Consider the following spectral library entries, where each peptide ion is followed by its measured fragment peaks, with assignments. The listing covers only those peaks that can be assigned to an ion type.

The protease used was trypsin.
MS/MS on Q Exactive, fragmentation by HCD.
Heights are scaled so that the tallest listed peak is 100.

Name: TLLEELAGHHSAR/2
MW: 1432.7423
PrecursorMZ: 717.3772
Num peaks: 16
102.055 25 immonium E
175.119 87 y1
187.144 82 a2
197.128 38 b2-18
215.139 100 b2
333.188 30 y3
470.250 36 y4
607.306 23 y5
610.311 72 y11^2
664.324 80 y6
708.376 42 p-18^2
735.358 98 y7
848.448 44 y8
977.486 39 y9
1106.532 57 y10
1219.617 33 y11
Conf.: 99%

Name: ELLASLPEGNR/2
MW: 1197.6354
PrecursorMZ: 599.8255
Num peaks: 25
84.045 7 immonium E-18
86.097 61 immonium L/I
102.055 3 a1
157.133 9 int(LA-28)
159.076 5 int(AS)
173.128 7 int(SL-28)
175.118 11 y1
185.128 10 int(LA)
201.123 5 int(SL)
215.139 49 a2
225.123 9 b2-18
243.134 49 b2
286.642 7 y5^2
338.207 25 b3-18
346.183 11 y3
356.218 13 b3
409.243 5 b4-18
496.281 9 b5-18
555.252 7 y5-17
572.278 100 y5
685.364 18 y6
772.393 65 y7
825.415 3 y8-18
843.430 61 y8
956.515 26 y9
Conf.: 99%

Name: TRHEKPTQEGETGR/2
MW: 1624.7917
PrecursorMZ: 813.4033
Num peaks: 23
175.119 21 y1
241.129 17 b2-17
258.156 18 b2
333.188 27 y3
395.214 8 b3
513.227 3 int(PTQEG)
519.252 24 y5
524.257 32 b4
635.322 3 b5-17
648.298 3 y6
652.354 11 b5
684.830 5 y12^2
726.344 3 b13^2
762.875 3 y13^2
804.394 33 p-18^2
804.889 100 p-17^2
974.448 14 y9
1102.550 27 y10
1107.546 16 b9
1231.605 4 y11
1293.599 16 b11
1368.644 23 y12
1451.693 3 b13
Conf.: 99%

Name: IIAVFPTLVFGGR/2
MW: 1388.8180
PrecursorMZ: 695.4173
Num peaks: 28
120.081 18 immonium F
143.118 9 int(AV-28)
157.133 2 int(IA-28)
171.113 6 int(AV)
175.119 5 y1
185.128 5 int(IA)
199.180 51 a2
215.139 2 int(TL)
227.175 48 b2
247.144 3 int(VF)
284.197 11 int(IAV)
289.161 2 y3
298.212 63 b3
318.181 7 int(AVF)
369.285 14 a4
397.281 14 b4
423.745 11 y8^2
431.265 11 int(IAVF)
436.228 4 y4
497.278 8 y9^2
516.354 3 a5
535.298 6 y5
544.346 2 b5
749.426 5 y7
846.482 100 y8
993.550 64 y9
1092.616 18 y10
1163.655 48 y11
Conf.: 99%

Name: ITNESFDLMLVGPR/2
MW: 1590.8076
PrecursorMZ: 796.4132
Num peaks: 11
120.081 100 immonium F
175.119 41 y1
187.144 15 a2
197.128 19 b2-18
215.139 17 b2
329.192 22 y3
428.259 14 y4
900.496 18 y8
1047.561 20 y9
1134.592 29 y10
1263.635 12 b11
Conf.: 99%

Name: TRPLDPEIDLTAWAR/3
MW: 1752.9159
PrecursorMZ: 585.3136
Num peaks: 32
159.092 6 immonium W
175.119 30 y1
197.128 34 int(LT-18)
199.108 8 int(PE-28)
201.123 17 int(LD-28)
215.139 6 int(LT)
227.102 21 int(PE)
229.116 18 int(LD)
241.129 14 b2-17
243.133 28 int(EI)
246.155 8 y2
258.156 12 b2
326.172 16 int(PLD)
340.690 8 b6^2
405.211 10 b7^2
432.235 34 y3
455.212 22 int(LDPE)
461.752 9 b8^2
468.294 8 b4
503.272 47 y4
519.266 8 b9^2
568.299 7 int(PEIDL)
583.319 97 b5
604.319 90 y5
680.372 11 b6
717.404 37 y6
809.414 100 b7
814.420 10 y7-18
832.429 75 y7
922.496 10 b8
945.515 24 y8
1037.527 47 b9
Conf.: 99%